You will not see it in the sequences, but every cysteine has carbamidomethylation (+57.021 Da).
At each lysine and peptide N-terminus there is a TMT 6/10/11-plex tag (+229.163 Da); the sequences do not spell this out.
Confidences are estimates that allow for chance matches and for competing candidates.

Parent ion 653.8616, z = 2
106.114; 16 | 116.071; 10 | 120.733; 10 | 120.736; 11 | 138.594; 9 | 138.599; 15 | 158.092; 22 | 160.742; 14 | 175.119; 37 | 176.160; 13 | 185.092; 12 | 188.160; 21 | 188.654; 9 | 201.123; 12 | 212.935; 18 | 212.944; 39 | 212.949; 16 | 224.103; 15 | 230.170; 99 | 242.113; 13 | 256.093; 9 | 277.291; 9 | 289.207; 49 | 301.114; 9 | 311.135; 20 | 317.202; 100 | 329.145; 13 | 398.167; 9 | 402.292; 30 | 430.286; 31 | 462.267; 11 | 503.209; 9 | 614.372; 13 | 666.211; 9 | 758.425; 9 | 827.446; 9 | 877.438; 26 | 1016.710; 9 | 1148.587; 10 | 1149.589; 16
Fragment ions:
* 175.119 = y1
* 462.267 = y4
* 877.438 = y9
* 317.202 = b1
* 430.286 = b2
* 614.372 = b4
* 758.425 = b6
* 158.092 = y1-NH3
* 827.446 = b7-H2O
* 289.207 = a1
* 402.292 = a2
* 185.092 = int. PS
* 201.123 = int. SL
* 224.103 = int. PSG-H2O
* 242.113 = int. PSG
* 329.145 = int. PSGS
* 503.209 = int. PSGSSS
* 230.170 = cleaved tag
Likeliest peptide: SLPSGSSSLSR (0.99)
Calculated mass: 1305.7091 Da; Precursor mass error: -0.4 ppm; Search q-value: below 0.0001; Protein match: Protein mahjong (mahj, Q9W2F2); Position in protein: 961-971; Protein's organism: Drosophila melanogaster

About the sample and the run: The sample under study is from Drosophila melanogaster. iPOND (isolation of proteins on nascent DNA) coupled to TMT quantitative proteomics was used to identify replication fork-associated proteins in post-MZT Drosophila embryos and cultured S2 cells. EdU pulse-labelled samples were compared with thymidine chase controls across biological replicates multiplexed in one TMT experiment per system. Recorded for this sample: material: whole embryos; time: 3-5 h after egg laying (post-MZT); extract: iPOND streptavidin pull-down of EdU-labelled nascent chromatin; multiplexed conditions: EdU pulse and thymidine chase replicates. Protease for the digest: trypsin. Peptide fragmentation: HCD.